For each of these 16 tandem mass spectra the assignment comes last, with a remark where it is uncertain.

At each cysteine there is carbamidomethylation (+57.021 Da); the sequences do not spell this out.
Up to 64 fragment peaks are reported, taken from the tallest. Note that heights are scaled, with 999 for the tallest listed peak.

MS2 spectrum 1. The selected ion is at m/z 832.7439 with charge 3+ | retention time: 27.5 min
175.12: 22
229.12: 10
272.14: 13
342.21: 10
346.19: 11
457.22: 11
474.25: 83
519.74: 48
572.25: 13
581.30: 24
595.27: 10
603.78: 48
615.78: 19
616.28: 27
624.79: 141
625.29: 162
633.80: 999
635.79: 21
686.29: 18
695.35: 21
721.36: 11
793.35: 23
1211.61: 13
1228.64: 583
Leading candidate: YSCVGVFKNGRVEIIANDQGNR
ID confidence: low, 60%
Alternatives: something unlisted [low, 40%]
Assigned peaks: 175.12 -> y1, 346.19 -> y3, 474.25 -> y4, 1228.64 -> y11, 272.14 -> y2-NH3, 457.22 -> y4-NH3, 572.25 -> y5-NH3, 686.29 -> y6-NH3, 1211.61 -> y11-NH3, 519.74 -> b9-NH3++, 342.21 -> VEI internal

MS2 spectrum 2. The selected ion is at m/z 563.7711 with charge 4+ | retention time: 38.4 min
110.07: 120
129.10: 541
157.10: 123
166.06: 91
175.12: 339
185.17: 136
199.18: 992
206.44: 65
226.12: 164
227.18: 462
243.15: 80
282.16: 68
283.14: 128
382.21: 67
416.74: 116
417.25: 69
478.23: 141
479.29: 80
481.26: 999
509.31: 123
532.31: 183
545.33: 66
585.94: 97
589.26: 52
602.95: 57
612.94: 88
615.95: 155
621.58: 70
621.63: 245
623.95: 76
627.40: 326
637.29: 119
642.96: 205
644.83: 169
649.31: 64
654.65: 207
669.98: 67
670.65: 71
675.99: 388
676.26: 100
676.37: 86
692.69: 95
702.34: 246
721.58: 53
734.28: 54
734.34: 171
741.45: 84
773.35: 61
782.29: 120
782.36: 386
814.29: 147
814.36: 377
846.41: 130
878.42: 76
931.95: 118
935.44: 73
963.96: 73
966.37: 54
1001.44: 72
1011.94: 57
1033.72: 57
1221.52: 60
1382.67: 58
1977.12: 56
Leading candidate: LLVGNKCDM[Oxidation]EDERVVSSER
ID confidence: high, 90%
Modifications: oxidation on M9
Residues whose order the peaks leave open: V3-N5, K6-D11, S16-E18
Assigned peaks: 175.12 -> y1, 478.23 -> y4, 676.37 -> y6, 416.74 -> y7++, 481.26 -> y8++, 585.94 -> y14+++, 227.18 -> b2, 479.29 -> b5-H2O, 637.29 -> b11-H2O++, 199.18 -> a2

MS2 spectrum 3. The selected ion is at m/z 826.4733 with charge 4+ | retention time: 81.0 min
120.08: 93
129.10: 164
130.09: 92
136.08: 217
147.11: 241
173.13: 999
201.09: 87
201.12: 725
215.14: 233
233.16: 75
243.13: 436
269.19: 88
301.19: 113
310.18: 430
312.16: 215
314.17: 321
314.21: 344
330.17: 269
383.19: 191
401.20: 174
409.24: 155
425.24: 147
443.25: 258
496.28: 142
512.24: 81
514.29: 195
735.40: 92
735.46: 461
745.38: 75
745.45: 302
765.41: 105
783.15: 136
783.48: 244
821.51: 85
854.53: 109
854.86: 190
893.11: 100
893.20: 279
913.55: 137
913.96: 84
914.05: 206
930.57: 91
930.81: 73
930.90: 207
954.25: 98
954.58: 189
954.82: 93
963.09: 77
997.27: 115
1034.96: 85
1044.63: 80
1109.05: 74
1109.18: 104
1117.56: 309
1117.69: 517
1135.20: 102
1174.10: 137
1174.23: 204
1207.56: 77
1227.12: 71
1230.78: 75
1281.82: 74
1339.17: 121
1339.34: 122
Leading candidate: SLLEALDTILPPTRPTDKPLRLPLQDVYK
ID confidence: high, 90%
Modifications: none
Residues whose order the peaks leave open: S1-L2, L6-P23, L24-D26
Assigned peaks: 147.11 -> y1, 310.18 -> y2, 409.24 -> y3, 765.41 -> y6, 201.12 -> b2, 314.21 -> b3, 443.25 -> b4, 514.29 -> b5, 129.10 -> y1-H2O, 130.09 -> y1-NH3, 425.24 -> b4-H2O, 496.28 -> b5-H2O, 173.13 -> a2, 312.16 -> LDT-H2O internal, 314.17 -> LEA internal, 330.17 -> LDT internal, 401.20 -> ALDT internal, 136.08 -> Y immonium

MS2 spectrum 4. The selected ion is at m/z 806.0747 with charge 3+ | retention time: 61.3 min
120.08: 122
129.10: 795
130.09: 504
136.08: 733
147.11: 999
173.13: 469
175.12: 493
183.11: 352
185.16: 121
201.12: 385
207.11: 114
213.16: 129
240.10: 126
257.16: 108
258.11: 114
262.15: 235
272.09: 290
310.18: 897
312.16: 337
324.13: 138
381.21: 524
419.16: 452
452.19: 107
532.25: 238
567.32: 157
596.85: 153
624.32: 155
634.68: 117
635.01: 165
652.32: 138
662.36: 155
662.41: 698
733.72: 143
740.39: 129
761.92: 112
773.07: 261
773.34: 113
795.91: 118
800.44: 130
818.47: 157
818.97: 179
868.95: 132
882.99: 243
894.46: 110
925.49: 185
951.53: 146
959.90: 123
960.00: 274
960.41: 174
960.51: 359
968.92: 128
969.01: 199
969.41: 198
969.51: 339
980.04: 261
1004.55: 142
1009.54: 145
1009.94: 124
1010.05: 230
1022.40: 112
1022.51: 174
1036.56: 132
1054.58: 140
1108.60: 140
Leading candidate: VTEQGHELSNEERNLLSVAYK
ID confidence: high, 90%
Modifications: none
Residues whose order the peaks leave open: V1-T2, E3-V18
Assigned peaks: 147.11 -> y1, 310.18 -> y2, 381.21 -> y3, 201.12 -> b2, 129.10 -> y1-H2O, 130.09 -> y1-NH3, 183.11 -> b2-H2O, 312.16 -> b3-H2O, 173.13 -> a2, 324.13 -> GHE internal, 136.08 -> Y immonium

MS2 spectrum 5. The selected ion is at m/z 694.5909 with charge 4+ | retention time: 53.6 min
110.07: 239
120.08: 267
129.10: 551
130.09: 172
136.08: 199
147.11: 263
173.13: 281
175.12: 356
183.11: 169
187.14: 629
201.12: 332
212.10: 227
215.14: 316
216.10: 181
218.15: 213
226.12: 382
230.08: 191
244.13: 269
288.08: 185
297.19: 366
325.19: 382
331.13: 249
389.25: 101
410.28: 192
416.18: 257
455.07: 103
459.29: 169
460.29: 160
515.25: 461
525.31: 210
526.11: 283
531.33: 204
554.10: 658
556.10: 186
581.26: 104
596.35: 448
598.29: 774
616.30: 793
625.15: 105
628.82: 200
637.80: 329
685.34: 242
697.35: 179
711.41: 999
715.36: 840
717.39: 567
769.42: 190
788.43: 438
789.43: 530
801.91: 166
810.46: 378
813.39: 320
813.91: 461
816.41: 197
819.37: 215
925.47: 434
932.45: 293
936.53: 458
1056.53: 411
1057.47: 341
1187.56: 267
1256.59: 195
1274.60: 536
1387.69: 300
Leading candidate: KDGDVTVTNDGATILSMMDVDHQIAK isolated at M+1
ID confidence: high, 90%
Modifications: none
Residues whose order the peaks leave open: K1-D2, G3-D4, N9-T13, L15-S16, V20-D21, Q23-I24
Assigned peaks: 147.11 -> y1, 218.15 -> y2, 459.29 -> y4, 596.35 -> y5, 810.46 -> y7, 925.47 -> y8, 1056.53 -> y9, 1187.56 -> y10, 244.13 -> b2, 416.18 -> b4, 515.25 -> b5, 616.30 -> b6, 715.36 -> b7, 816.41 -> b8, 1274.60 -> b13, 637.80 -> b13++, 1387.69 -> b14, 129.10 -> y1-H2O, 130.09 -> y1-NH3, 201.12 -> y2-NH3, 226.12 -> b2-H2O, 598.29 -> b6-H2O, 697.35 -> b7-H2O, 1256.59 -> b13-H2O, 685.34 -> b14-H2O++, 187.14 -> TI-CO internal, 215.14 -> TI internal, 216.10 -> TN internal, 230.08 -> ND internal, 288.08 -> DGD internal, 331.13 -> TND internal, 110.07 -> H immonium

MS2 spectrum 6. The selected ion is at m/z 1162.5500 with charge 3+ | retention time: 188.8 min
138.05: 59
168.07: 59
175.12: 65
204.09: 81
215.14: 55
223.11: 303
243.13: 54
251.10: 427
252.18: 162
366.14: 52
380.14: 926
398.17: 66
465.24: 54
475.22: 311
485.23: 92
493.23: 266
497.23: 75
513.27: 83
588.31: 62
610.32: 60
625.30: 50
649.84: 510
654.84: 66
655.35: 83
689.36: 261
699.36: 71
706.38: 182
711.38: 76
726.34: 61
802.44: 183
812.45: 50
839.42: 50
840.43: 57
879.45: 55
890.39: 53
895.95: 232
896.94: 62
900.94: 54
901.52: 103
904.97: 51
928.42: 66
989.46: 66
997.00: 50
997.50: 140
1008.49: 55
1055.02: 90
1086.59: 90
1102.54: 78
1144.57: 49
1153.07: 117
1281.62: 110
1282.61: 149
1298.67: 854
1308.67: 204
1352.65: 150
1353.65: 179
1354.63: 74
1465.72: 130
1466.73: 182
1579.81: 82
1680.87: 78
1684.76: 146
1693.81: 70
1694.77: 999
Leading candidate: [Acetyl]-SEQEMAMAASSSSVEKSYELPDGQVITIGNER
ID confidence: high, 90%
Modifications: acetylation on the N-terminus
Residues whose order the peaks leave open: S1-K16, S17-E19, P21-D22, G23-Q24, G29-E31
Assigned peaks: 175.12 -> y1, 475.22 -> y4, 588.31 -> y5, 689.36 -> y6, 802.44 -> y7, 901.52 -> y8, 1086.59 -> y10, 1298.67 -> y12, 649.84 -> y12++, 706.38 -> y13++, 895.95 -> y16++, 380.14 -> SYE internal, 398.17 -> PDGQ internal, 493.23 -> SYEL internal, 497.23 -> PDGQV internal, 610.32 -> PDGQVI internal

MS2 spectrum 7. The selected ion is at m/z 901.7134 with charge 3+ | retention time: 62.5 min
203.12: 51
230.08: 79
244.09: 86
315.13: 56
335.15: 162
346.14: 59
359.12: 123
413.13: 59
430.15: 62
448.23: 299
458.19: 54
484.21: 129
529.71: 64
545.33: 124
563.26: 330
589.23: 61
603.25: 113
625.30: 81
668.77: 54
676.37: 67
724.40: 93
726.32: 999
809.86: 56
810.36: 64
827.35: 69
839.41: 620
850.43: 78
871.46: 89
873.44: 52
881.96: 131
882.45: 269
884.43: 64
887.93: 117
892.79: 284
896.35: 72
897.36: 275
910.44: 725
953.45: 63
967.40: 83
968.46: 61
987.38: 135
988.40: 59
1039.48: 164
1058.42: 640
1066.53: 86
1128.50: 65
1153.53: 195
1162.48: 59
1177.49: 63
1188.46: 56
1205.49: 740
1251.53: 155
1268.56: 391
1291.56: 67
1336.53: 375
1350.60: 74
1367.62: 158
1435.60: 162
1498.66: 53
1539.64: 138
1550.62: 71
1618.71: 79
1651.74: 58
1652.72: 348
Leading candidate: [Carbamyl]-TTLEHSDCAFMVDNEAIYDICR
ID confidence: very high, 99%
Modifications: carbamylation on the N-terminus
Residues whose order the peaks leave open: T1-H5, S6-D7, C21-R22
Assigned peaks: 335.15 -> y2, 448.23 -> y3, 563.26 -> y4, 726.32 -> y5, 839.41 -> y6, 910.44 -> y7, 1039.48 -> y8, 1153.53 -> y9, 1268.56 -> y10, 1367.62 -> y11, 1498.66 -> y12, 625.30 -> b5, 827.35 -> b7, 987.38 -> b8, 1058.42 -> b9, 529.71 -> b9++, 1205.49 -> b10, 603.25 -> b10++, 1336.53 -> b11, 668.77 -> b11++, 1435.60 -> b12, 1550.62 -> b13, 897.36 -> b15++, 1251.53 -> y10-NH3, 1350.60 -> y11-NH3, 1177.49 -> a10, 230.08 -> DN internal, 244.09 -> NE internal, 315.13 -> NEA internal, 346.14 -> MVD internal, 359.12 -> DNE internal, 430.15 -> DNEA internal, 458.19 -> VDNE internal

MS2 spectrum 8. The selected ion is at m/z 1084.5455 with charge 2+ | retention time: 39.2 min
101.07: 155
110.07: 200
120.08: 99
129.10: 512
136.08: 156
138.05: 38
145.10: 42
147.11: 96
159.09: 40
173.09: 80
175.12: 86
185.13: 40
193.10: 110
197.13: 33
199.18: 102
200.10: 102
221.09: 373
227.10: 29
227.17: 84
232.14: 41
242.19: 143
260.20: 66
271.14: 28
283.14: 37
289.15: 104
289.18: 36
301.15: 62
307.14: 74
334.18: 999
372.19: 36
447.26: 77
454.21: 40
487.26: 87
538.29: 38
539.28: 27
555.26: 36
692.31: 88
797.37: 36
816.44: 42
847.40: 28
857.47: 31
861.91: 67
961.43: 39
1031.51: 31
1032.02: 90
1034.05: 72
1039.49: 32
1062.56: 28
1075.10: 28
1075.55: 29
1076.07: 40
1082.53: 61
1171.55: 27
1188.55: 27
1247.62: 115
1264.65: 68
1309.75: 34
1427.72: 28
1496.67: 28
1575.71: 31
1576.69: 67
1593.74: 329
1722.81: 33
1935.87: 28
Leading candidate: GYLIKPTTVTECLHTFCK
ID confidence: very high, 99%
Modifications: only the fixed ones
Residues whose order the peaks leave open: G1-Y2, T7-L13
Assigned peaks: 147.11 -> y1, 307.14 -> y2, 454.21 -> y3, 555.26 -> y4, 692.31 -> y5, 1496.67 -> y12, 1593.74 -> y13, 797.37 -> y13++, 221.09 -> b2, 334.18 -> b3, 447.26 -> b4, 129.10 -> y1-H2O, 1575.71 -> y13-H2O, 1576.69 -> y13-NH3, 857.47 -> b8-NH3, 193.10 -> a2, 199.18 -> LI-CO internal, 227.17 -> LI internal, 242.19 -> IK internal, 110.07 -> H immonium, 120.08 -> F immonium, 136.08 -> Y immonium

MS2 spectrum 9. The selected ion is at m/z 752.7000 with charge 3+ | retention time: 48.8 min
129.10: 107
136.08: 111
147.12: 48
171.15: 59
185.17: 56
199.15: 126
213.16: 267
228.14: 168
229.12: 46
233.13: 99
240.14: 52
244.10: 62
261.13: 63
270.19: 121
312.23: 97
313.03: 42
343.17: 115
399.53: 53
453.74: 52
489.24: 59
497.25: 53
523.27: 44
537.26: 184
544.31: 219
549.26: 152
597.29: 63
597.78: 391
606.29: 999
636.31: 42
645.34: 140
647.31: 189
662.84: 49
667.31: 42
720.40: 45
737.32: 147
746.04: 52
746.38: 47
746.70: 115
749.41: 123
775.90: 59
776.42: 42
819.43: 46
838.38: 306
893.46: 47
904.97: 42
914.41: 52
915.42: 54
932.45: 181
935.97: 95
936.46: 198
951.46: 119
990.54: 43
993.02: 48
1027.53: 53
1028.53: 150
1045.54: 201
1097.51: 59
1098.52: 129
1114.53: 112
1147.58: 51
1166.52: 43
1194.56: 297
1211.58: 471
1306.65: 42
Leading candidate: SSSVQTDINLPYLTM[Oxidation]DSSGPK
ID confidence: high, 90%
Modifications: oxidation on M15
Residues whose order the peaks leave open: S1-Q5, T6-N9, M15-P20
Assigned peaks: 147.12 -> y1, 737.32 -> y7, 838.38 -> y8, 951.46 -> y9, 1114.53 -> y10, 1211.58 -> y11, 606.29 -> y11++, 662.84 -> y12++, 489.24 -> b5, 932.45 -> b9, 1045.54 -> b10, 129.10 -> y1-H2O, 1097.51 -> y10-NH3, 1147.58 -> y11-CH4SO, 1194.56 -> y11-NH3, 597.29 -> y11-H2O++, 597.78 -> y11-NH3++, 1306.65 -> y12-H2O, 244.10 -> b3-H2O, 343.17 -> b4-H2O, 915.42 -> b9-NH3, 1027.53 -> b10-H2O, 746.70 -> parent-H2O+++, 228.14 -> VQ internal, 229.12 -> DI internal, 233.13 -> PY-CO internal, 261.13 -> PY internal, 136.08 -> Y immonium

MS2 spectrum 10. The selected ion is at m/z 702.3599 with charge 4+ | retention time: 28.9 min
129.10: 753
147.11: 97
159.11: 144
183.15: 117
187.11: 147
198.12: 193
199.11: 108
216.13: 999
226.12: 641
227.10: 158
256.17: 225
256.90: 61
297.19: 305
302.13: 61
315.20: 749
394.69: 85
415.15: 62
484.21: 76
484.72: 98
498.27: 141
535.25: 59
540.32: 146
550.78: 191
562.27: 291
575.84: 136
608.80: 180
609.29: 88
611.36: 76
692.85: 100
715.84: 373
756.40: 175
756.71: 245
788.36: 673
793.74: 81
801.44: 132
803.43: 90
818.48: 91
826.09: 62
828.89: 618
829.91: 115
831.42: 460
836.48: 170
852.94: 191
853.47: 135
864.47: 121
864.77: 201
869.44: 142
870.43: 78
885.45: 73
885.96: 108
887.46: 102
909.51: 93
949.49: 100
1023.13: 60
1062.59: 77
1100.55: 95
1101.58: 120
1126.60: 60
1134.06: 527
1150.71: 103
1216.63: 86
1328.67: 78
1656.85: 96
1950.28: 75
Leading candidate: SKVPQPGNTKIPEPGCTKVPEPGCTK
ID confidence: high, 90%
Modifications: only the fixed ones
Residues whose order the peaks leave open: S1-K2, P4-Q5, P6-T9, K10-I11, P12-E13, P14-V19, P20-E21, P22-T25
Assigned peaks: 147.11 -> y1, 562.27 -> y5, 788.36 -> y7, 394.69 -> y7++, 715.84 -> y13++, 828.89 -> y15++, 949.49 -> y17++, 1134.06 -> y21++, 831.42 -> y23+++, 216.13 -> b2, 315.20 -> b3, 540.32 -> b5, 575.84 -> b11++, 887.46 -> b25+++, 129.10 -> y1-H2O, 198.12 -> b2-H2O, 199.11 -> b2-NH3, 297.19 -> b3-H2O, 226.12 -> PQ internal, 227.10 -> PE internal, 498.27 -> PGNTK internal

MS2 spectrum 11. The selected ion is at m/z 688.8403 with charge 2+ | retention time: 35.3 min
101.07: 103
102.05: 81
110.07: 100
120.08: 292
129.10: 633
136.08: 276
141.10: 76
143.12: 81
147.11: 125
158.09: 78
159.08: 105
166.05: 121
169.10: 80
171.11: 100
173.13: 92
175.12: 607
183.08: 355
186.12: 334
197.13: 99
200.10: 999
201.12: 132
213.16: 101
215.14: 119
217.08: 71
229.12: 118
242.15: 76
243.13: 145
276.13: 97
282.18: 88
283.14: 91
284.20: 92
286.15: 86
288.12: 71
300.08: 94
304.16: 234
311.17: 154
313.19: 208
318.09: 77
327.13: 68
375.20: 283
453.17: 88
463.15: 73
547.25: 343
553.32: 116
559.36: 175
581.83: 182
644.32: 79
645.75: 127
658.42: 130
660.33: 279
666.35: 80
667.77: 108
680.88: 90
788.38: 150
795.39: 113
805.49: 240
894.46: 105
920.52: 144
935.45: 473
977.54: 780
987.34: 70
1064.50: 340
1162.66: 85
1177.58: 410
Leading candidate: AQLEFQLGDAER
ID confidence: very high, 99%
Modifications: none
Residues whose order the peaks leave open: A1-Q2, G8-D9
Assigned peaks: 175.12 -> y1, 304.16 -> y2, 375.20 -> y3, 547.25 -> y5, 660.33 -> y6, 788.38 -> y7, 935.45 -> y8, 1064.50 -> y9, 1177.58 -> y10, 200.10 -> b2, 313.19 -> b3, 158.09 -> y1-NH3, 286.15 -> y2-H2O, 644.32 -> y11-H2O++, 183.08 -> b2-NH3, 143.12 -> LG-CO internal, 171.11 -> LG internal, 215.14 -> LE-CO internal, 242.15 -> QL internal, 243.13 -> LE internal, 276.13 -> FQ internal, 101.07 -> Q immonium, 102.05 -> E immonium, 120.08 -> F immonium

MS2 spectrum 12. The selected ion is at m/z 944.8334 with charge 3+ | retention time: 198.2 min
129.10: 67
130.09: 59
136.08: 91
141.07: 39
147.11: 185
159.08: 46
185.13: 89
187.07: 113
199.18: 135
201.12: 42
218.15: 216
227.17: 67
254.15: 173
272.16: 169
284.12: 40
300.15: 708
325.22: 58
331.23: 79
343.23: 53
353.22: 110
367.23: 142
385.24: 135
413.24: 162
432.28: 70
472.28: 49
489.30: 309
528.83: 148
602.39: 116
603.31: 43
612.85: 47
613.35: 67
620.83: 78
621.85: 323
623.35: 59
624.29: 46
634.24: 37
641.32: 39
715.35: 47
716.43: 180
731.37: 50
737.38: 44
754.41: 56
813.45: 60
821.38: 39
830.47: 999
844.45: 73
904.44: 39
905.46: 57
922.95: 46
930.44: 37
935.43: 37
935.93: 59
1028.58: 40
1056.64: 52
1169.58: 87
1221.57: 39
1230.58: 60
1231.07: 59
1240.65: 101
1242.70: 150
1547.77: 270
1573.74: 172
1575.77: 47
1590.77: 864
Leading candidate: DQTLTIVDTGIGM[Oxidation]TKADLINNLGTIAK
ID confidence: high, 90%
Modifications: oxidation on M13
Residues whose order the peaks leave open: D1-K15, A16-D17
Assigned peaks: 147.11 -> y1, 218.15 -> y2, 331.23 -> y3, 432.28 -> y4, 489.30 -> y5, 602.39 -> y6, 716.43 -> y7, 830.47 -> y8, 472.28 -> y9++, 1056.64 -> y10, 528.83 -> y10++, 1242.70 -> y12, 621.85 -> y12++, 129.10 -> y1-H2O, 130.09 -> y1-NH3, 201.12 -> y2-NH3, 813.45 -> y8-NH3, 612.85 -> y12-H2O++, 141.07 -> TG-H2O internal, 159.08 -> TG internal, 185.13 -> IA internal, 187.07 -> AD internal, 199.18 -> LI-CO internal, 227.17 -> LI internal, 254.15 -> TGI-H2O internal, 272.16 -> TGI internal, 300.15 -> ADL internal, 385.24 -> LGTI internal, 413.24 -> ADLI internal, 613.35 -> y12-H2O++ iso1

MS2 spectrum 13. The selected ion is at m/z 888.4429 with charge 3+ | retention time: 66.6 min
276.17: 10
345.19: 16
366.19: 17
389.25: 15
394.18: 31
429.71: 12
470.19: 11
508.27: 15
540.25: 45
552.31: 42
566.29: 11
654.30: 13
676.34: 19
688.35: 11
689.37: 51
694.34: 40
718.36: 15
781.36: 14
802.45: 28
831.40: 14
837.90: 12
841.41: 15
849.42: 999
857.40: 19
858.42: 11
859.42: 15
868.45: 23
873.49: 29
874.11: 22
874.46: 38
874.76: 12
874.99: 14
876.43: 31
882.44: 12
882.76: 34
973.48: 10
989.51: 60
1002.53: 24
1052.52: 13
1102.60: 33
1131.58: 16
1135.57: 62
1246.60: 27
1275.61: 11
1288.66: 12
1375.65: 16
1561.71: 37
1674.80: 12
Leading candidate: [Carbamyl]-VNHPQVSALLGEEDEEALHYLTR
ID confidence: very high, 99%
Modifications: carbamylation on the N-terminus
Residues whose order the peaks leave open: V1-H3, P4-V6, S7-A8, G11-E12, T22-R23
Assigned peaks: 276.17 -> y2, 389.25 -> y3, 552.31 -> y4, 689.37 -> y5, 345.19 -> y5++, 802.45 -> y6, 873.49 -> y7, 1002.53 -> y8, 1131.58 -> y9, 566.29 -> y9++, 1246.60 -> y10, 1375.65 -> y11, 1561.71 -> y13, 781.36 -> y13++, 1674.80 -> y14, 837.90 -> y14++, 973.48 -> y17++, 1135.57 -> y20++, 394.18 -> b3, 718.36 -> b6, 876.43 -> b8, 989.51 -> b9, 1102.60 -> b10, 1288.66 -> b12, 858.42 -> b8-H2O, 429.71 -> b8-H2O++, 366.19 -> a3, 882.44 -> parent-H2O+++, 882.76 -> parent-NH3+++

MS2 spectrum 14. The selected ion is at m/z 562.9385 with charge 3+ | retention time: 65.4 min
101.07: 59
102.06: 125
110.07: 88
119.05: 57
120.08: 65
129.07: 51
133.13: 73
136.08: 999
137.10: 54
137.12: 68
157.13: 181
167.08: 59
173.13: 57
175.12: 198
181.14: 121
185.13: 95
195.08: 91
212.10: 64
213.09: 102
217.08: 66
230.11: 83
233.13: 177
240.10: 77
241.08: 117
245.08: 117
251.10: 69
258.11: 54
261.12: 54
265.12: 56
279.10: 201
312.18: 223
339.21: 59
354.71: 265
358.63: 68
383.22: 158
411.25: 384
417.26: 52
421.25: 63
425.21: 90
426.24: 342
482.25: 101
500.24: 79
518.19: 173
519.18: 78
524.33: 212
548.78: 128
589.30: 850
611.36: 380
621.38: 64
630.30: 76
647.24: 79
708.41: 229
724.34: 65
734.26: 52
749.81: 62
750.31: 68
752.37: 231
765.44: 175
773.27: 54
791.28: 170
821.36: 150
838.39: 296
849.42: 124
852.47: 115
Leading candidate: [Acetyl]-KQEYDESGPSIVHR
ID confidence: high, 90%
Modifications: acetylation on the N-terminus
Residues whose order the peaks leave open: K1-E3, D5-E6
Assigned peaks: 175.12 -> y1, 312.18 -> y2, 411.25 -> y3, 524.33 -> y4, 611.36 -> y5, 708.41 -> y6, 354.71 -> y6++, 765.44 -> y7, 383.22 -> y7++, 852.47 -> y8, 548.78 -> y10++, 630.30 -> y11++, 482.25 -> y9-H2O++, 101.07 -> Q immonium, 102.06 -> E immonium, 110.07 -> H immonium, 136.08 -> Y immonium

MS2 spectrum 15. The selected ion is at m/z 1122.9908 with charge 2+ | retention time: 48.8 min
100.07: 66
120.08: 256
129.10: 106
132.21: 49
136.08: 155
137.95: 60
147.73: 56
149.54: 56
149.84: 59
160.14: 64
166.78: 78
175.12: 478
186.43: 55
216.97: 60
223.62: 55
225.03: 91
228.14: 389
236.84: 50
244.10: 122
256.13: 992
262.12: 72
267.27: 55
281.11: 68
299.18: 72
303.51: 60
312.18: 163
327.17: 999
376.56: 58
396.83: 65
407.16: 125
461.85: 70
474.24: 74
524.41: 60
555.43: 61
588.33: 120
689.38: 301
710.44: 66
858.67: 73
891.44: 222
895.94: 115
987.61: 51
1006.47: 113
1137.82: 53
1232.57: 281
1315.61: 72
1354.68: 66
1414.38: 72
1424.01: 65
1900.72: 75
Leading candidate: NIVFNYDM[Oxidation]PEDSDTYLHR
ID confidence: high, 90%
Modifications: oxidation on M8
Residues whose order the peaks leave open: N1-I2, V3-M8, P9-E10, S12-D13, Y15-L16
Assigned peaks: 175.12 -> y1, 312.18 -> y2, 588.33 -> y4, 689.38 -> y5, 891.44 -> y7, 1006.47 -> y8, 1232.57 -> y10, 228.14 -> b2, 1315.61 -> y11-CH4SO, 120.08 -> F immonium, 136.08 -> Y immonium

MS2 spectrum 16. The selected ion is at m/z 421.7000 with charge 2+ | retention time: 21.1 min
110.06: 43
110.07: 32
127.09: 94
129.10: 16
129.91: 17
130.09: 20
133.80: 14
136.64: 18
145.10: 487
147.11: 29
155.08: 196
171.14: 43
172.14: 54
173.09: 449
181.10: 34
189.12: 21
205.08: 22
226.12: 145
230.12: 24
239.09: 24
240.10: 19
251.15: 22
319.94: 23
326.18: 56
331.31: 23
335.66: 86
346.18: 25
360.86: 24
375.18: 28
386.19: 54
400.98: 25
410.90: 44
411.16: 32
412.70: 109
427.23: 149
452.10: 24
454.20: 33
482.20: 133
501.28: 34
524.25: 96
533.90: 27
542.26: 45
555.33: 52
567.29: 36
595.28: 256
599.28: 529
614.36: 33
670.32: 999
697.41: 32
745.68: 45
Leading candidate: ATAGDTHLG
ID confidence: high, 90%
Modifications: none
Residues whose order the peaks leave open: L8-G9
Assigned peaks: 189.12 -> y2, 326.18 -> y3, 427.23 -> y4, 542.26 -> y5, 599.28 -> y6, 670.32 -> y7, 335.66 -> y7++, 386.19 -> y8++, 173.09 -> b2, 524.25 -> y5-H2O, 155.08 -> b2-H2O, 226.12 -> b3-H2O, 375.18 -> b8-H2O++, 145.10 -> a2, 412.70 -> parent-H2O++, 230.12 -> TAG internal, 411.16 -> GDTH internal, 110.07 -> H immonium

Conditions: Sample source (organism): Homo sapiens. Ion dissociation was performed by HCD.